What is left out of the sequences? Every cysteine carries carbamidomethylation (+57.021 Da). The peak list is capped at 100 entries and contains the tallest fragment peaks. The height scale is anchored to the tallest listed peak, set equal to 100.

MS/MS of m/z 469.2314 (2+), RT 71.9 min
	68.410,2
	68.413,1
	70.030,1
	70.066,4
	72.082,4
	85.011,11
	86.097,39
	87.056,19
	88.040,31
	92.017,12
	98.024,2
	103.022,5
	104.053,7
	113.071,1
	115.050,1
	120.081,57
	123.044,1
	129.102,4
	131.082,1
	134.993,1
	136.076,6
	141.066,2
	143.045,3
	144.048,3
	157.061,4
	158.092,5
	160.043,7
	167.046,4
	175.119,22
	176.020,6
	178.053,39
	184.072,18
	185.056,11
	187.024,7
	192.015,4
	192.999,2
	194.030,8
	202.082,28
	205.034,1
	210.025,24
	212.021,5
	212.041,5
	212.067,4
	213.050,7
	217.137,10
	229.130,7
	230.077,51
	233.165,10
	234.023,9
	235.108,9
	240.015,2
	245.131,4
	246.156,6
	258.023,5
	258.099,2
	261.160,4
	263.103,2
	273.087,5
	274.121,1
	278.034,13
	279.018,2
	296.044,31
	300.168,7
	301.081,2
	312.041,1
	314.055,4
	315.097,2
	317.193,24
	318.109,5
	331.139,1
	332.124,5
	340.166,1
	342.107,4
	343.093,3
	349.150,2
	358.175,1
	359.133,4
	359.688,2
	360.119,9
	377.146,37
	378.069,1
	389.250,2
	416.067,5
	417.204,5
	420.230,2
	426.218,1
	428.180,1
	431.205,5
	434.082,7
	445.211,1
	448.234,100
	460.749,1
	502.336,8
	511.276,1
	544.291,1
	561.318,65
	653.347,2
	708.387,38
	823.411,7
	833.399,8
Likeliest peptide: NDFIMAAR
Assignment confidence: secure
Could also be: -
PTMs: none
Intensity explained: 63%
Bonds covered: 7 of 7
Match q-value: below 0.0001
Organism: Pseudomonas aeruginosa
Stretches of unproven order: none
Interpreted peaks: 86.097: imm. L/I; 87.056: a1; 88.040: imm. D; 104.053: imm. M; 120.081: imm. F; 158.092: y1-NH3; 175.119: y1; 202.082: a2; 212.067: b2-H2O; 213.050: b2-NH3; 217.137: int(IM-CO); 229.130: y2-NH3; 230.077: b2; 233.165: int(FI-CO); 235.108: int(DF-CO); 245.131: int(IM); 246.156: y2; 261.160: int(FI); 263.103: int(DF); 274.121: int(MAA); 300.168: y3-NH3; 317.193: y3; 349.150: a3; 359.133: b3-H2O; 360.119: b3-NH3; 377.146: b3; 431.205: y4-NH3; 448.234: y4; 544.291: y5-NH3; 561.318: y5; 708.387: y6; 823.411: y7

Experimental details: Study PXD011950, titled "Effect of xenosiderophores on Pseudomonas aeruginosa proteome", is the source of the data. This sample is of Pseudomonas aeruginosa PAO1 origin. Recorded for this sample: strain: PAO1; material: cell lysate; medium: iron-starvation medium. Digest: trypsin. What were the spectra measured on? Q Exactive.